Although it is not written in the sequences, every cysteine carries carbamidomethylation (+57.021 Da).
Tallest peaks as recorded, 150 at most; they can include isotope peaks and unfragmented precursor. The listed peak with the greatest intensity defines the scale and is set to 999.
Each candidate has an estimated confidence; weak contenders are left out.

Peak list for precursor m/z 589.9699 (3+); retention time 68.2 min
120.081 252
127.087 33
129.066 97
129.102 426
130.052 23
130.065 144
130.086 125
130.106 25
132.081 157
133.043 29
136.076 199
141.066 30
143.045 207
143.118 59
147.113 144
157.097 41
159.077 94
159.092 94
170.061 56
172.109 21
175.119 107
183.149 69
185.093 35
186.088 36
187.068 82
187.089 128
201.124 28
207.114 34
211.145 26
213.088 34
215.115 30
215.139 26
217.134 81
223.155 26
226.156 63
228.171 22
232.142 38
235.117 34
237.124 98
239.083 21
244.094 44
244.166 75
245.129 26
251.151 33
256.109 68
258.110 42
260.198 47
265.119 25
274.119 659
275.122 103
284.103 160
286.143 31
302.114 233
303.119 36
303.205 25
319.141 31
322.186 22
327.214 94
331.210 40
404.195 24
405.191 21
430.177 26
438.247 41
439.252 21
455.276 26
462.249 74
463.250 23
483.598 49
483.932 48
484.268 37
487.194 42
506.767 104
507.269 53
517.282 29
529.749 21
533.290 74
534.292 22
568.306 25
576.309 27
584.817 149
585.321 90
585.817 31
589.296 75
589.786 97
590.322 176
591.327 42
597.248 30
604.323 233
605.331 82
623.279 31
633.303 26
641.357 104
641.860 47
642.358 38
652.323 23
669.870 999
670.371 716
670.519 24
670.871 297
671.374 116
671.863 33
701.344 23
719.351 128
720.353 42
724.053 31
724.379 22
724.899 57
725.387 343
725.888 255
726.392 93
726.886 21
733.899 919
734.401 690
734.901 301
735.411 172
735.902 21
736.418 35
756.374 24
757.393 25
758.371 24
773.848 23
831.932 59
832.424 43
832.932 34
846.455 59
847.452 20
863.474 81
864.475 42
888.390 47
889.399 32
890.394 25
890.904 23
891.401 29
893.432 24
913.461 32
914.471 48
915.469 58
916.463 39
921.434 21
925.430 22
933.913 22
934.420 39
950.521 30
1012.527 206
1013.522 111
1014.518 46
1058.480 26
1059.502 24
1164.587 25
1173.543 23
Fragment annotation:
  175.119 y1
  232.142 y2
  331.210 y3
  462.249 y4
  533.290 y5
  604.323 y6
  719.351 y7
  915.469 y9
  1012.527 y10
  506.767 y10 2+
  584.817 y11 2+
  641.357 y12 2+
  669.870 y13 2+
  733.899 y14 2+
  302.114 b2
  430.177 b3
  487.194 b4
  756.374 b6
  1164.587 b10
  215.115 y2-NH3
  701.344 y7-H2O
  576.309 y11-NH3 2+
  724.899 y14-H2O 2+
  725.387 y14-NH3 2+
  284.103 b2-H2O
  274.119 a2
  129.102 int VG-CO
  157.097 int VG
  186.088 int QG
  258.110 int DAA
  286.143 int VDA
  327.214 int GIR
  455.276 int QGIR
  159.092 immonium W
  275.122 a2 iso1
  303.119 b2 iso1
  463.250 y4 iso1
  507.269 y10 2+ iso1
  534.292 y5 iso1
  585.321 y11 2+ iso1
  585.817 y11 2+ iso2
  605.331 y6 iso1
  641.860 y12 2+ iso1
  642.358 y12 2+ iso2
  670.371 y13 2+ iso1
  670.871 y13 2+ iso2
  671.374 y13 2+ iso3
  720.353 y7 iso1
  725.888 y14-NH3 2+ iso1
  726.392 y14-NH3 2+ iso2
  734.401 y14 2+ iso1
  734.901 y14 2+ iso2
  1013.522 y10 iso1
  1014.518 y10 iso2
Best candidate: DWQGIRPPVDAAMVGR, 99%
PTMs: none
Calculated monoisotopic mass: 1766.8886 Da
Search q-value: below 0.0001
Protein's organism: Dicentrarchus labrax
Measured neutral mass: 1766.888 Da
Stretches of unproven order: D1-W2, P8-V9

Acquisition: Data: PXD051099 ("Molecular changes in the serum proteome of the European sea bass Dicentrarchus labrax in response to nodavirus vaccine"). Species: Dicentrarchus labrax. Sample conditions: material: blood serum. Protease for the digest: trypsin. The data come from Orbitrap Exploris 480.